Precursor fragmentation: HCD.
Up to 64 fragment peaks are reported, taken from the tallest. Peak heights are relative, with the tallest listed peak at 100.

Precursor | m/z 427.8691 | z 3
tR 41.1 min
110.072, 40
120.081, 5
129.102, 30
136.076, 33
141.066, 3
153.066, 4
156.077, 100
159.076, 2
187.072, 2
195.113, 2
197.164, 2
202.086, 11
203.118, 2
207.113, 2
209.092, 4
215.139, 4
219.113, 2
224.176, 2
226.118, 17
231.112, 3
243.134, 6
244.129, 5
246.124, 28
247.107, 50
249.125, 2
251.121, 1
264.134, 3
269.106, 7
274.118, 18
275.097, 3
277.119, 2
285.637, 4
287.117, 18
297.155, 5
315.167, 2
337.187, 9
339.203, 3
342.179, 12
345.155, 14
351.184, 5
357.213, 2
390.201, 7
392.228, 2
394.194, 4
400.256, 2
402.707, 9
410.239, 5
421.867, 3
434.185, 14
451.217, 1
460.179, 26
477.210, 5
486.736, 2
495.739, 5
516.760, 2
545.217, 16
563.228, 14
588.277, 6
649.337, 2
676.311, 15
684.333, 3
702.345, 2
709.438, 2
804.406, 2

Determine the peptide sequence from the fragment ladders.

The precursor at m/z 427.8691 with charge 3+ has a neutral mass of 1280.585 Da.

In the y series, reading runs from the C-terminus and begins at water plus a proton (19.018):
y1 156.077: +137.059 = H
y2 287.117: +131.040 = M
y3 434.185: +147.068 = F
y4 563.228: +129.043 = E
y5 676.311: +113.083 = L/I
y6 804.406: +128.095 = K
Intact peptide (MH+) less the final y ion: 477.19 = an unread stretch

Putting the steps together: [477.19 Da]KLEFMH. This is not a full sequence. Any L could be I.

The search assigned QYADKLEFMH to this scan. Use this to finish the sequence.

- QYAD: calculated 477.186, observed 477.19
Its calculated mass is 1280.586 Da, and the precursor gives 1280.585.

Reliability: confident, 99%
Assigned peaks:
y1 156.077
imm H 110.072
imm Y 136.076
b4-18 460.179
y2 287.117
b2-18 274.118
y4-18 545.217
y5 676.311
y4 563.228
b3-18 345.155
y3 434.185
y6^2 402.707
int. LEF 390.201
y2-18 269.106
int. LE 243.134
b5-18 588.277
imm F 120.081
b6-18^2 351.184
y8^2 495.739
int. DK 244.129
y6-17^2 394.194
int. LE-28 215.139
a2 264.134
parent-18^3 421.867
b6-17 702.345
int. AD 187.072
y6 804.406
int. EF 277.119
int. EF-28 249.125
y8-18^2 486.736
int. DKL 357.213
int. ADK 315.167
int. AD-28 159.076
y7-18^2 451.217